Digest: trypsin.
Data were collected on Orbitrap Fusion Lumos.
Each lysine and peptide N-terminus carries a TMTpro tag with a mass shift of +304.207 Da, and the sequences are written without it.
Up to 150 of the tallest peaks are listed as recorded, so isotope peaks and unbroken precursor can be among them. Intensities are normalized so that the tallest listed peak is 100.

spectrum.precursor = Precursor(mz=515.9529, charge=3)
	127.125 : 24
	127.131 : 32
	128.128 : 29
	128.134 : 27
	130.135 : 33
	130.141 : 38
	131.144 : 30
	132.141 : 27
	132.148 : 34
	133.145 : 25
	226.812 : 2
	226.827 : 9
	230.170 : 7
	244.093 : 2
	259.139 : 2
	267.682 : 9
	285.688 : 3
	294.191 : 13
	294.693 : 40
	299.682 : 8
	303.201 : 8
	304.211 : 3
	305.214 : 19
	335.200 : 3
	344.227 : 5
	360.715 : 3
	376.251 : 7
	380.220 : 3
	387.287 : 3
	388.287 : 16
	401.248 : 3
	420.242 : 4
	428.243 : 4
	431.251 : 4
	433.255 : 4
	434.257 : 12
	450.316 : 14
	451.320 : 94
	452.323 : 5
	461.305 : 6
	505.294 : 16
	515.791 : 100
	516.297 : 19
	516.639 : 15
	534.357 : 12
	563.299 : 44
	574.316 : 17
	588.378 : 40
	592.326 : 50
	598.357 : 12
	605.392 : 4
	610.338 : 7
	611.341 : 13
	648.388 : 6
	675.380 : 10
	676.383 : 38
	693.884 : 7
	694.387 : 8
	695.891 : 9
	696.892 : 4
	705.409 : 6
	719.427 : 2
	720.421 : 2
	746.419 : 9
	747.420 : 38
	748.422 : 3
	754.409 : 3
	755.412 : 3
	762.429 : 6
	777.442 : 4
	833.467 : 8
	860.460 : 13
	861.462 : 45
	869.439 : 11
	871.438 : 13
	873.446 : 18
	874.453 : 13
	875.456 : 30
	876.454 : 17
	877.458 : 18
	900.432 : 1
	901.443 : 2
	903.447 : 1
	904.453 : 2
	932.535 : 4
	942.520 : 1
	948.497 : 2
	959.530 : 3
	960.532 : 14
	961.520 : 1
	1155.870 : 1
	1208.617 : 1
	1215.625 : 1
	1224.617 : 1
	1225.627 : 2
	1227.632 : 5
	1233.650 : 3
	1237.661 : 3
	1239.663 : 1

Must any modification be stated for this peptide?
Yes, the peptide carries oxidation on M8.

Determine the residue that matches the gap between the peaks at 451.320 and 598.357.
The step is 147.037; methionine (M) with oxidation has residue mass 147.035 and matches it.

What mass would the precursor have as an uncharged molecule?
Neutral mass = 3 × (m/z − 1.00728) = 1544.837 Da.

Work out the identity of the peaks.
reporter 127.13, reporter 127.13, reporter 128.13, reporter 128.13, reporter 130.14, reporter 130.14, reporter 131.14, reporter 132.14, reporter 132.15, reporter 133.15, int(GDA) 244.09, y2-CH4SO++ 267.68, y2++ 299.68, y3-CH4SO++ 303.20, cleaved tag 305.21, y3++ 335.20, b1 376.25, y1 451.32, y1 isotope 452.32, b2 505.29, y2-CH4SO 534.36, b3-H2O 574.32, b3 592.33, y2 598.36, y3-CH4SO 605.39, b4 705.41, y4-CH4SO 720.42, b5 762.43, y5-CH4SO 777.44, b6 877.46, b7 948.50

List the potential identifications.
AESIGDAM(ox)K [0.99]
Probably mixed in: EEIANVHK, charge 3, m/z 516.64; its peaks: b2 563.30, y2 588.38, b3 676.38, b4 747.42, b5 861.46, b6 960.53